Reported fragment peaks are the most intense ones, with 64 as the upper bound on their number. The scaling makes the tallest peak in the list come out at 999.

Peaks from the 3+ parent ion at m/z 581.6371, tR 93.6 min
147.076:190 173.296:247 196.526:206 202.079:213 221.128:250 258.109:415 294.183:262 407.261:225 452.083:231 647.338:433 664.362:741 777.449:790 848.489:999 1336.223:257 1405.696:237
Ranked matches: {"SSTFIGNSTAIQELFK": "90%"}
Modifications: none
Calculated monoisotopic mass: 1741.8887 Da
Intensity explained: 71%
Cleavages seen: 5 of 15
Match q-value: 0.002
Termini: one end was not made by the enzyme
Assigned peaks:
ion	m/z
a2	147.08
b3-H2O	258.11
y2	294.18
y3	407.26
y5-NH3	647.34
y5	664.36
y6	777.45
y7	848.49

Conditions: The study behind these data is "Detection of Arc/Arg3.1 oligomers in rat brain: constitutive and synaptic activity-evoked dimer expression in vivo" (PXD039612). Organism of origin: Rattus norvegicus. Enzyme: trypsin. Instrument used: Orbitrap Exploris 480. Fragmentation used: HCD.